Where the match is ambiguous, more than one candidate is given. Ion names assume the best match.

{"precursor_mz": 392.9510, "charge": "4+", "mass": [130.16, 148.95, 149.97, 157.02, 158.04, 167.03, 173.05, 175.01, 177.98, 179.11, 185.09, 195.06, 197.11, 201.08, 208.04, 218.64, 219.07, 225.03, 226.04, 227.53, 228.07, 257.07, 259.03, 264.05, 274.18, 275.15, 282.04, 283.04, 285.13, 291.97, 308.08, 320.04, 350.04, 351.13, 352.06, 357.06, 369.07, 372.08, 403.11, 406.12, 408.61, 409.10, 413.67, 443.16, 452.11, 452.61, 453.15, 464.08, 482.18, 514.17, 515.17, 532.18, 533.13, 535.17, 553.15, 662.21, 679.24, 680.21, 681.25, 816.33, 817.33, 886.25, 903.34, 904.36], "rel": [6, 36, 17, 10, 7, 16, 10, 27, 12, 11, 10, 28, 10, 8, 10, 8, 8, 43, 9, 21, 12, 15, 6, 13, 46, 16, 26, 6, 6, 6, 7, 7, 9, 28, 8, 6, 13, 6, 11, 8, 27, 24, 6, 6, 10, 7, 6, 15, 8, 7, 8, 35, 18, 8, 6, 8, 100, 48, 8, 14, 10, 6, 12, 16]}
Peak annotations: y1 at 175.01 | y2 at 274.18 | y3 at 403.11 | y4 at 532.18 | y5 at 679.24 | y6 at 816.33 | y6++ at 408.61 | y7 at 903.34 | y7++ at 452.11 | b3 at 282.04 | b4 at 369.07 | b4++ at 185.09 | b5 at 482.18 | b6 at 553.15 | y1-H2O at 157.02 | y2-NH3 at 257.07 | y4-H2O at 514.17 | y4-NH3 at 515.17 | y5-NH3 at 662.21 | y7-H2O++ at 443.16 | b3-H2O at 264.05 | b4-H2O at 351.13 | b5-H2O at 464.08 | b4-H2O M+1 at 352.06 | y5 M+1 at 680.21 | y6 M+1 at 817.33
Best match: SGHSLALSHFEEVR
ID confidence: 0.99
Next best: nothing close
Theoretical neutral mass: 1567.7743 Da | Bond coverage: 11 of 13 | Source protein: Chromophore lyase CpcS/CpeS 3 (cpcS3, Q10XB0) | Residues: 19-32 | Taxon: Trichodesmium erythraeum | Neutral mass: 1567.775 Da | Residues whose order the peaks leave open: S1-H3

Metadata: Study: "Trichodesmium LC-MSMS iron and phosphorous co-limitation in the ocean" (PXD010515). In terms of species, the sample is from Trichodesmium erythraeum IMS101. Sample details: strain: IMS101. The proteins were cleaved with trypsin. What were the spectra measured on? Orbitrap Fusion. The fragment scans are low resolution (about ±0.5 m/z).